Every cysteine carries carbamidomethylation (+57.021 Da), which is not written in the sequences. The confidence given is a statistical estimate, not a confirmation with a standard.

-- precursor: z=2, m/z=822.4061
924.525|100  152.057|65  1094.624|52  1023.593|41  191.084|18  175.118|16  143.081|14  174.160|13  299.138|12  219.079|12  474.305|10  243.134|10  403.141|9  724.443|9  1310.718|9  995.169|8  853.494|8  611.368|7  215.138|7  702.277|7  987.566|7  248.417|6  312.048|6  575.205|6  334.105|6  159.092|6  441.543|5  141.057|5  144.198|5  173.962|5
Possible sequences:
#1 SMDSEAVAELHSVLR (99%)
Modifications: none
Error: -0.5 ppm
Explained intensity: 64%
Bond coverage: 10 of 14
Neutral mass: 1642.798 Da
Order taken from the database: S1-M2, S4-E5, S12-L14
Annotated peaks: 175.118 -> y1; 191.084 -> a2; 215.138 -> internal-EL-CO; 219.079 -> b2; 243.134 -> internal-EL; 334.105 -> b3; 474.305 -> y4; 611.368 -> y5; 702.277 -> b7-H2O; 724.443 -> y6; 853.494 -> y7; 924.525 -> y8; 1023.593 -> y9; 1094.624 -> y10; 1310.718 -> y12

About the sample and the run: The sample under study is from Caenorhabditis elegans. Experimental condition: material: whole worm lysate, RNA bait pulldown; time: gravid adult; medium: NGM plates with E. coli HB101. Enzymatic digestion was performed using trypsin. Instrument: Q Exactive. Processing: isotope clusters collapsed and converted to charge 1; other peaks left as measured.